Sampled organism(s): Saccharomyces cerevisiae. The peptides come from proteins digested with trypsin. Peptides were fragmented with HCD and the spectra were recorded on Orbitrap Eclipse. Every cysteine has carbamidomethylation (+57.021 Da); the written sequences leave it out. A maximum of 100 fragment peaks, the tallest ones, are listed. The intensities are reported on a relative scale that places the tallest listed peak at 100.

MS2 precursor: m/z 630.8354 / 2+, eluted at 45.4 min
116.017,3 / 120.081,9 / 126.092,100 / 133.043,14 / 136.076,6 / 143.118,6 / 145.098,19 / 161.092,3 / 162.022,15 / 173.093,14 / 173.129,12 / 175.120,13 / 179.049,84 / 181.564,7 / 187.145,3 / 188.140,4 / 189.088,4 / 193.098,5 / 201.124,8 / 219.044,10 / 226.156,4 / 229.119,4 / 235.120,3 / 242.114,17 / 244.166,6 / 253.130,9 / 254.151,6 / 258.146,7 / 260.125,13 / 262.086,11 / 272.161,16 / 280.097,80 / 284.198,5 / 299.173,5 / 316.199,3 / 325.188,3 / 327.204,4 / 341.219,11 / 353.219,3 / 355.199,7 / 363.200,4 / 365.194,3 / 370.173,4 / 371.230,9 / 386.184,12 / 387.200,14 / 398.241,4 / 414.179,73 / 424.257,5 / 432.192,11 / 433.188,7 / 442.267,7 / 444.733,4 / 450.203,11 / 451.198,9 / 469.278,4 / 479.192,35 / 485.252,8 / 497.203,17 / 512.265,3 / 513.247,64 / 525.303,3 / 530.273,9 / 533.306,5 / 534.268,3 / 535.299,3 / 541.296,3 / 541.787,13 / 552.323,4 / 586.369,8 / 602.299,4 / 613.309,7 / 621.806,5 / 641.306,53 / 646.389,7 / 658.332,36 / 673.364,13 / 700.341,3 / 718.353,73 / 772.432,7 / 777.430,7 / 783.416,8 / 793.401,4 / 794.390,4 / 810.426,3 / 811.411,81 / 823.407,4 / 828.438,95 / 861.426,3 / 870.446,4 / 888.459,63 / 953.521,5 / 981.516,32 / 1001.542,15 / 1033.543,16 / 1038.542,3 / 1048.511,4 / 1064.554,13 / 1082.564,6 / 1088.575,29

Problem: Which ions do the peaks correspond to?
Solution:
120.081 imm. F
126.092 imm. K(ac)-NH3
143.118 imm. K(ac)
145.098 a2
173.093 b2
175.120 y1
242.114 b3-H2O
260.125 b3
272.161 b5++
353.219 internal-SIK[Acetyl]-H2O
355.199 b4-H2O
370.173 y3-NH3
371.230 internal-SIK[Acetyl]
387.200 y3
442.267 internal-ASIK[Acetyl]
444.733 y7++
525.303 b5-H2O
534.268 y4
700.341 y6-H2O
718.353 y6
870.446 y7-H2O
888.459 y7
1001.542 y8
1088.575 y9

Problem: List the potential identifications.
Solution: TASIK[Acetyl]SPFPDR
Est. probability: 0.99